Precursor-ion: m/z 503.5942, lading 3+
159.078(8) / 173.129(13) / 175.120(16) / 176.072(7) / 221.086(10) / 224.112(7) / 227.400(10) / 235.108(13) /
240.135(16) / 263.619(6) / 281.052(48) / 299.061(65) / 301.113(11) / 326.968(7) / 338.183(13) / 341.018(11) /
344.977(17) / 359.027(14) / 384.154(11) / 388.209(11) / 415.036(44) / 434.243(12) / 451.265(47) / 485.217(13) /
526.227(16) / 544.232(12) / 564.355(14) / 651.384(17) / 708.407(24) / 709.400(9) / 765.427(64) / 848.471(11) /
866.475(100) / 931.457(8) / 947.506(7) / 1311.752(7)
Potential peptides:
1) AADGQTVTGGSILYR: firm
Calculated monoisotopic mass: 1507.7631 Da | Precursor mass error: -1.5 ppm | Matched intensity: 51% | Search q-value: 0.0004 | Protein: Large ribosomal subunit protein bL27 (rpmA, Q04KI2) | Position in protein: 36-50 | Measured neutral mass: 1507.761 Da | Residues the ladder does not order: A1-T6
Interpreted peaks:
ion	m/z
int. TG	159.078
y1	175.120
int. DGQ	301.113
y2	338.183
y3-17	434.243
y3	451.265
b6-18	526.227
b6	544.232
y4	564.355
y5	651.384
y6	708.407
y7	765.427
y8-18	848.471
y8	866.475

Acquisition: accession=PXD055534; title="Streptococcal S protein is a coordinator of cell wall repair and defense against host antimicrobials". Source species: Streptococcus pneumoniae D39. Sample details: strain: D39; material: cell lysate; medium: C+Y medium; time: exponential phase (OD600 0.2); extract: GFP-Trap pull-down. Proteins were digested with trypsin. Recorded on Orbitrap Exploris 480.